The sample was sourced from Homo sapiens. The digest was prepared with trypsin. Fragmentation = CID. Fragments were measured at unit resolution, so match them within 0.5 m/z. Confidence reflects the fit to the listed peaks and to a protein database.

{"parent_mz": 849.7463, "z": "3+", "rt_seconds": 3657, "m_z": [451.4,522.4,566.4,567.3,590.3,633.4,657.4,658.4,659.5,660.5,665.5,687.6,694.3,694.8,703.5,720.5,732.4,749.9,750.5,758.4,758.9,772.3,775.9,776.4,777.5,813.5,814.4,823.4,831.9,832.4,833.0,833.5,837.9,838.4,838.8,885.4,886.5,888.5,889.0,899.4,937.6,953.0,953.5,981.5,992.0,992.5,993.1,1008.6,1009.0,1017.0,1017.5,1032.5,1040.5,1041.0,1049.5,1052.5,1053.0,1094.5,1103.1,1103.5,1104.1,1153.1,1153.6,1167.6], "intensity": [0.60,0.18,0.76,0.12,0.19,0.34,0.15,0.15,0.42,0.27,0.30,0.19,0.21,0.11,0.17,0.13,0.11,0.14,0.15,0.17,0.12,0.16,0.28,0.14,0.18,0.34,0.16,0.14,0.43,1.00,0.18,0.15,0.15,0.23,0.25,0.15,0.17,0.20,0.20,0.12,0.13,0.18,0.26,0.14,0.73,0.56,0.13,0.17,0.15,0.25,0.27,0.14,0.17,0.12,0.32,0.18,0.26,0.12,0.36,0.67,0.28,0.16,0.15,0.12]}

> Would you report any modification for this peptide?
Yes, the peptide is modified: a TMTpro tag on K20.

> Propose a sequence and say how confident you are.
  DQVTAQEIFQDNHEDGPTAK(+304.21) [high]

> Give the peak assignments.
| m/z | ion |
|---|---|
| 451.4 | y_1 |
| 522.4 | y_2 |
| 694.3 | y_10^2 |
| 720.5 | y_4 |
| 758.4 | y_11^2 |
| 772.3 | b_7 |
| 777.5 | y_5 |
| 831.9 | y_12^2 |
| 885.4 | b_8 |
| 888.5 | y_13^2 |
| 953.0 | y_14^2 |
| 1017.0 | y_15^2 |
| 1032.5 | b_9 |
| 1052.5 | y_16^2 |
| 1103.1 | y_17^2 |

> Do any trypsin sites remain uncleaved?
None present.

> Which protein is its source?
X-ray repair cross-complementing protein 5 (XRCC5, P13010), residues 546 to 565.

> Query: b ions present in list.
b7, b8 and b9.

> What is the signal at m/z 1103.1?
The ion y_17^2 accounts for m/z 1103.1: the last 17 residues (TAQEIFQDNHEDGPTAK), charge 2+.